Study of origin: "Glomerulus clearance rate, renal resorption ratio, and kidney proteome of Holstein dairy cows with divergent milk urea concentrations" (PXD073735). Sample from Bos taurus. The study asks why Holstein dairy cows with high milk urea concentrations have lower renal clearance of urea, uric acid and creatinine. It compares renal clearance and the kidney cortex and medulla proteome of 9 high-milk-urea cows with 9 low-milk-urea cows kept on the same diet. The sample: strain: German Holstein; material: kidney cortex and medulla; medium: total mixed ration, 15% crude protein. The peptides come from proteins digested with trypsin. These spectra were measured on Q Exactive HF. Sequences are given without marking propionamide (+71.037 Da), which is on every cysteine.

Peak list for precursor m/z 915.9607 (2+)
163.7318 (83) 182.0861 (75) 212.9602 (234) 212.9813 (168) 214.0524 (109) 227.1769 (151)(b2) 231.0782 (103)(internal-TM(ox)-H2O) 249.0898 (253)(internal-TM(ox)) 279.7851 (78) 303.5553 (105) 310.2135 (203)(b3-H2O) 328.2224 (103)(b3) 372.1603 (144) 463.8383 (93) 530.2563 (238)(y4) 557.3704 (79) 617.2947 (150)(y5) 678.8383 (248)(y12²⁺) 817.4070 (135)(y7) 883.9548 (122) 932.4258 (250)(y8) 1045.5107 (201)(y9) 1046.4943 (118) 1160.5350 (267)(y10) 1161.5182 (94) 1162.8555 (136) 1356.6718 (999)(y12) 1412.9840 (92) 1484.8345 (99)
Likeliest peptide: ILTM(ox)PVDLDSLSPEER
Estimated confidence: 0.99
Modified residues: oxidation on M4; Molecular formula: C78H131N19O29S; Error: -0.7 ppm; Cleavages seen: 9 of 15; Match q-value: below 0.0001; Protein: Large ribosomal subunit protein mL55 (MRPL55, P0C2B8); Taxon: Bos taurus; Neutral mass: 1829.907 Da; Residues the ladder does not order: P5-V6, S10-L11, P13-R16